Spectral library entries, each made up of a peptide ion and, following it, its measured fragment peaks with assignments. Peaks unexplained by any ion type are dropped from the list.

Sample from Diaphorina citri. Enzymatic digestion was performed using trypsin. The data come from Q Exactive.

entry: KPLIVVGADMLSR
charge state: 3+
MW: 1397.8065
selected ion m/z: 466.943
m/e, Abundance, annotation
551.393, 100, b(5)
749.350, 86, y(7)
506.278, 80, y(4)
175.119, 68, y(1)
375.234, 68, y(3)
621.304, 65, y(5)
452.321, 38, b(4)
104.053, 34, imm(M)
262.151, 33, y(2)
707.482, 29, b(7)
339.239, 26, b(3)
183.148, 26, internal-PL-CO
211.144, 25, internal-PL
245.125, 23, y(2)-NH3
101.071, 22, internal-GA-CO
324.226, 21, internal-PLI
129.066, 20, internal-GA
650.462, 18, b(6)
423.294, 18, internal-PLIV
244.092, 18, internal-GAD
321.229, 17, b(3)-H2O
692.339, 15, y(6)
731.355, 12, y(7)-H2O
Estimated confidence: 99%

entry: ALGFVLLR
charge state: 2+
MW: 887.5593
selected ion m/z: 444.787
m/e, Abundance, annotation
86.097, 100, imm(L/I)
157.133, 67, a(2)
704.452, 29, y(6)
185.128, 19, b(2)
120.081, 18, imm(F)
175.119, 15, y(1)
500.355, 14, y(4)
401.287, 10, y(3)
72.081, 9, imm(V)
242.150, 8, b(3)
304.164, 7, internal-GFV
Estimated confidence: 99%

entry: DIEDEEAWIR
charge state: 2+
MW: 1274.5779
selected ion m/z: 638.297
m/e, Abundance, annotation
201.123, 100, a(2)
1047.477, 23, y(8)
229.118, 21, b(2)
918.431, 15, y(7)
175.119, 15, y(1)
545.320, 11, y(4)
803.404, 10, y(6)
674.361, 9, y(5)
288.203, 8, y(2)
474.283, 7, y(3)
102.055, 6, imm(E)
245.076, 4, internal-ED
88.039, 4, a(1)
227.066, 4, internal-ED-H2O
1029.458, 4, y(8)-H2O
358.163, 3, b(3)
Estimated confidence: 99%

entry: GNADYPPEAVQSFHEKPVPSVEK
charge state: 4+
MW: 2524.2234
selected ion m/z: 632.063
m/e, Abundance, annotation
669.351, 100, y(18)+++ iso1
559.309, 58, y(5)
669.018, 52, y(18)+++
954.490, 46, y(17)++
755.432, 30, y(7)
341.110, 20, b(4)-NH3
636.999, 18, y(17)+++ iso1
258.145, 17, y(2)-H2O
1003.518, 17, y(18)++ iso1
832.432, 15, y(15)-H2O++
521.203, 13, b(5)
324.155, 13, internal-PPE
1012.565, 13, y(9)
298.138, 12, internal-PEA
358.135, 12, b(4)
636.665, 12, y(17)+++
1003.023, 12, y(18)++
243.109, 11, b(3)
906.472, 11, y(16)++ iso1
276.153, 10, y(2)
1149.621, 10, y(10)
413.203, 9, internal-PSVE
541.298, 9, y(5)-H2O
748.382, 8, y(13)-NH3++ iso1
883.523, 8, y(8)
226.082, 8, b(3)-NH3
747.887, 7, y(13)-NH3++
905.975, 6, y(16)++
494.260, 6, internal-PPEAV
504.175, 6, b(5)-NH3
Estimated confidence: 99%